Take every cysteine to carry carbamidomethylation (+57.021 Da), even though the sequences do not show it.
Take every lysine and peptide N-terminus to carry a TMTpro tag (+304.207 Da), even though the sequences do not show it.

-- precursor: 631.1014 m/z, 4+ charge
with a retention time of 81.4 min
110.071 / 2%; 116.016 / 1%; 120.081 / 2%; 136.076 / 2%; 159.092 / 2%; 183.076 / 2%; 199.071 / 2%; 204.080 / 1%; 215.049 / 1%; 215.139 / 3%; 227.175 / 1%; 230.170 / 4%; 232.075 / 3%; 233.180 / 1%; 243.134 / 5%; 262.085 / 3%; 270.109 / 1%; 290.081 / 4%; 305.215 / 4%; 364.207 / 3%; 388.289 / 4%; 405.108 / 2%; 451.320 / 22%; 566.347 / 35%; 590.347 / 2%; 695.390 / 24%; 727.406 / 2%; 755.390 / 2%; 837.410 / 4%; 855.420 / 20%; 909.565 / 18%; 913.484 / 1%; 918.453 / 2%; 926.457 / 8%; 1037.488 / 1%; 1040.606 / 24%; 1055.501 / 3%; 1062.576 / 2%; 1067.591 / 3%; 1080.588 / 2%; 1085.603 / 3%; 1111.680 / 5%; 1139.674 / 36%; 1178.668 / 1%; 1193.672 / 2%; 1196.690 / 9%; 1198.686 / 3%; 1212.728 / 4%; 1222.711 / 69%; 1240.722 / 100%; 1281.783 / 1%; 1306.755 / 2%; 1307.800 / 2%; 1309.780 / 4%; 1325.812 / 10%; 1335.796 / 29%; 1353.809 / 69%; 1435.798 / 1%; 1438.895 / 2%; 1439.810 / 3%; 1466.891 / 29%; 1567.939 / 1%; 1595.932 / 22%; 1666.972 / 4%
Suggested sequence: KGDMVTILEACEDK [0.99]
Modified residues: only the fixed ones
Error: +0.6 ppm
Explained intensity: 88%
Bond coverage: 11 of 13
Peak labels:
204.080  internal-AC-CO
215.139  internal-TI
227.175  internal-IL
232.075  internal-AC
243.134  internal-LE
262.085  internal-CE-CO
290.081  internal-CE
305.215  whole tag
405.108  internal-CED
451.320  y1
566.347  y2
695.390  y3
837.410  y4-H2O
855.420  y4
909.565  b3
926.457  y5
1037.488  y6-H2O
1040.606  b4
1055.501  y6
1111.680  a5
1139.674  b5
1212.728  a6
1222.711  b6-H2O
1240.722  b6
1325.812  a7
1335.796  b7-H2O
1353.809  b7
1438.895  a8
1466.891  b8
1567.939  a9
1595.932  b9
1666.972  b10

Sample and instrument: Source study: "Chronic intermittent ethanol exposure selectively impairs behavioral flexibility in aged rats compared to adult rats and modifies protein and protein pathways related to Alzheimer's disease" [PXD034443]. This one is from Rattus norvegicus. Recorded for this sample: material: hippocampus; time: young adult (8 weeks old at start); tmt mix: ethanol gavage and water gavage rats; fraction: 3. Proteins were subjected to digestion with trypsin. The instrument used was Q Exactive HF.